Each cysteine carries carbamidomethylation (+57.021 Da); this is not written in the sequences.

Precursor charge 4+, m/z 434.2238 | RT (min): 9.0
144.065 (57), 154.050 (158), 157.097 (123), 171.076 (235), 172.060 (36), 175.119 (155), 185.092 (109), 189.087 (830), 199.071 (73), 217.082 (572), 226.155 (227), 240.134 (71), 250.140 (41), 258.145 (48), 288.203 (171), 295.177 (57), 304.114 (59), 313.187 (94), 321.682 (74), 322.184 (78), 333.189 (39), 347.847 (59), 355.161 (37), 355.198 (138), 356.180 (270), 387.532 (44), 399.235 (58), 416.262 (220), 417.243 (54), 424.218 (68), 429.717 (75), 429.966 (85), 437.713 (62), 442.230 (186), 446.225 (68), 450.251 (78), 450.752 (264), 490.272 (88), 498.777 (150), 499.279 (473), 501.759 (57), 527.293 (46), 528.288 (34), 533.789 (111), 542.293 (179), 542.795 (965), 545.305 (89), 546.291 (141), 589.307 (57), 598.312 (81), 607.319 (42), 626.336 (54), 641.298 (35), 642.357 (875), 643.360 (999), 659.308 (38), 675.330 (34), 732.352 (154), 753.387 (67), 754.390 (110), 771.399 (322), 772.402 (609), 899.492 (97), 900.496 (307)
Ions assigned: y1 = 175.119, b4 2+ = 250.140, y2 = 288.203, b6 2+ = 356.180, y3-H2O = 399.235, y3 = 417.243, p-H2O 4+ = 429.717, p-NH3 4+ = 429.966, b7 2+ = 437.713, b4 = 499.279, b8 2+ = 501.759, y4 = 546.291, b11 2+ = 659.308, y5 = 675.330, y6 = 732.352
Possible identities:
#1 RGERPDYKGEEELR: 90%
Theoretical neutral mass: 1732.8493 Da
Error: +9.7 ppm
Intensity explained: 17%
Bond coverage: 9 of 13
Order taken from the database: R1-R4, P5-D6
Likely co-fragmented peptide: SESPKEPEQLR, charge 3, m/z 433.89; its peaks: b2 = 217.082, b3 = 304.114, y3 = 416.262, y4 = 545.305, y5 = 642.357, y6 = 771.399, y7 = 899.492

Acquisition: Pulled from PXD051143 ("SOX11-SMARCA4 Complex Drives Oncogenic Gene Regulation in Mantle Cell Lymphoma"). Taxon: Homo sapiens. Sample conditions: strain: JVM2; material: nuclear protein extract; genotype: BioID2 only (control); treatment: doxycycline 0.1 ug/mL and biotin 50 uM; time: 24 h; extract: streptavidin pull-down of biotinylated proteins. The proteins underwent trypsin digestion. Which instrument and fragmentation? Orbitrap Fusion Lumos and HCD.